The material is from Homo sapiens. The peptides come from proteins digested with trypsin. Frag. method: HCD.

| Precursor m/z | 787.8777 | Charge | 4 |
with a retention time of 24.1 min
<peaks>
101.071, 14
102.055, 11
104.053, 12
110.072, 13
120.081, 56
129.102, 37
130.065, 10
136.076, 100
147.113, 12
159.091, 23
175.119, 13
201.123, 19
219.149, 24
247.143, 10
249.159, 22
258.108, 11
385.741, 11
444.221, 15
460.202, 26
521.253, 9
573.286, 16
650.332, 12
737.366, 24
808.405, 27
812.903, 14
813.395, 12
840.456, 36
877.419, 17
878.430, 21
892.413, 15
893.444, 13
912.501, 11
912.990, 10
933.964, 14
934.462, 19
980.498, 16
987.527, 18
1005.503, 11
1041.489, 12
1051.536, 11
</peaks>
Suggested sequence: FVDTDIWNQYLEYQQSLLNESDGKSR, probability 90%
PTMs: none; Elemental formula: C139H206N36O48; Calculated mass: 3147.4785 Da; Mass error: +1.0 ppm; Source protein: Damage-control phosphatase ARMT1 (ARMT1, Q9H993); Protein positions: 82-107; Species: Homo sapiens
Matched peaks: 101.071 -> imm Q, 102.055 -> imm E, 120.081 -> imm F, 136.076 -> imm Y, 159.091 -> imm W, 175.119 -> y_1, 219.149 -> a_2, 247.143 -> b_2, 812.903 -> y_14++, 877.419 -> b_7, 892.413 -> y_8, 933.964 -> y_16++, 934.462 -> y_16++ isotope, 1005.503 -> y_9